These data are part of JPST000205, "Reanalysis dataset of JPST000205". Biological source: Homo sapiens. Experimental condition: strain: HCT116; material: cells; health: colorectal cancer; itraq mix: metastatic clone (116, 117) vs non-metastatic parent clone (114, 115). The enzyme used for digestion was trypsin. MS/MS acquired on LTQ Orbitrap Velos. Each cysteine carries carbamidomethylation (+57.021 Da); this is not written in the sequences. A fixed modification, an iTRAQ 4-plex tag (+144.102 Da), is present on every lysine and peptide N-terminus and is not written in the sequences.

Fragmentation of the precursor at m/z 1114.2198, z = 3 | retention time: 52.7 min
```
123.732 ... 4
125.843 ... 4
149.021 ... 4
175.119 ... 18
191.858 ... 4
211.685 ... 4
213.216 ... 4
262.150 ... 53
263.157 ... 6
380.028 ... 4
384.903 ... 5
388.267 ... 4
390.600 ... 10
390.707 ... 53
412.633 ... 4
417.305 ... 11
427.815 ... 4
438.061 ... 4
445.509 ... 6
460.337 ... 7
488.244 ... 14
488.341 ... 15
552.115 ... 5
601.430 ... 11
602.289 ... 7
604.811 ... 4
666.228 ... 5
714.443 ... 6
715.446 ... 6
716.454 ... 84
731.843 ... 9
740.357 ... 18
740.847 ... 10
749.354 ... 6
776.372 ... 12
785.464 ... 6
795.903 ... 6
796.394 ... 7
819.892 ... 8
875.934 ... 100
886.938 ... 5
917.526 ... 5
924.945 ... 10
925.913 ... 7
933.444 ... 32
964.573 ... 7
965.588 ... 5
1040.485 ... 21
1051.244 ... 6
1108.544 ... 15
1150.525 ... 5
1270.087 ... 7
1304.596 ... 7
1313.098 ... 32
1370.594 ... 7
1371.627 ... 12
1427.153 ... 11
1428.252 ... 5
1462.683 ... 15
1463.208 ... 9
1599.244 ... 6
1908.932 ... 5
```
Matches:
* KALDSNSLENDDLSAPGREPGHFNPESR - confident, 99%
Mods: only the fixed ones; Calculated mass: 3339.6323 Da; Precursor mass error: +1.6 ppm; Backbone bonds with an ion: 14 of 27; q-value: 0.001; Source protein: Leucine-rich repeat flightless-interacting protein 1 (LRRFIP1, Q32MZ4); Position in protein: 762-789; Species: Homo sapiens; Stretches of unproven order: S5-N6, S7-D11, L13-A15, P16-E19, P20-H22, P25-E26
Peak assignments: 875.93 (y16++), 716.45 (b4), 262.15 (y2), 1313.10 (y24++), 933.44 (y17++), 1040.49 (y9), 740.36 (y13++), 175.12 (y1), 1108.54 (p-NH3+++), 1462.68 (y27++), 488.34 (b2), 488.24 (y4), 417.31 (b1), 601.43 (b3), 740.85 (y13++ iso1), 924.95 (y17-NH3++), 731.84 (y13-NH3++), 1463.21 (y27++ iso1), 602.29 (y5), 796.39 (b12++ iso1), 1304.60 (y24-NH3++), 1370.59 (y25++), 795.90 (b12++), 785.46 (b5-H2O), 749.35 (y6), 263.16 (y2 iso1), 917.53 (b6), 886.94 (b14-H2O++)